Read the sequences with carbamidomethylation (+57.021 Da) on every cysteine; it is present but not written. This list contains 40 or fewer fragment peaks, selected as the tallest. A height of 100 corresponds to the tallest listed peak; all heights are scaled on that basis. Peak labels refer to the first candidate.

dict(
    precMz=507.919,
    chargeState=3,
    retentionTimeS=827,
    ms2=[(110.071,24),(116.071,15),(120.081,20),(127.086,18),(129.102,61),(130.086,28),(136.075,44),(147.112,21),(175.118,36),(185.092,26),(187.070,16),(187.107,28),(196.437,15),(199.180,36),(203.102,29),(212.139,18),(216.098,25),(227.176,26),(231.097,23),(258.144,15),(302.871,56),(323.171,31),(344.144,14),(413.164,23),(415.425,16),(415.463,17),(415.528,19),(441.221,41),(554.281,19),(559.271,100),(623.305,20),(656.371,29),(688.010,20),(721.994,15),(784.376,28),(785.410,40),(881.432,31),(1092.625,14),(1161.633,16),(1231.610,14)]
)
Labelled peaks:
147.112	y1 +K
203.102	y3^2 +EE
559.271	y5 +PG
784.376	y7 +PQ
881.432	y8 +P
441.221	y8^2
227.176	b2 +IL
554.281	b5 +DDP
129.102	y1-H2O
130.086	y1-NH3
258.144	y2-H2O
623.305	b6-H2O
199.180	a2
323.171	int PPQ
344.144	int LDD
413.164	int PGEE
Best match: ILDDPSPPQPGEEK
Confidence in the match: 0.99
Alternative assignments: -
Molecular formula: C66H104N16O25
Explained intensity: 48%
Bond coverage: 7 of 13
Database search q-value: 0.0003
Taxon: Mus musculus
Precursor neutral mass: 1520.735 Da
Order not fixed by the main ion series: D3-P5, P8-Q9, P10-G11

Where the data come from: Taxon: Mus musculus. Co-immunoprecipitation proteomics from mouse hearts to examine interaction partners of BCKDH complex component DBT and of MCCA in wild type versus mitolnc-deficient mice. Specific antibody pull-downs are compared with IgG control pull-downs, with three biological replicates per group, each analysed as several runs. Heart lysates in RIPA buffer immunoprecipitated with anti-DBT, anti-MCCA or IgG on protein G beads; tryptic peptides analysed label-free by nanoLC C18 on Q Exactive HF, positive ESI, data-dependent acquisition. Enzyme: trypsin. Which fragmentation method? HCD.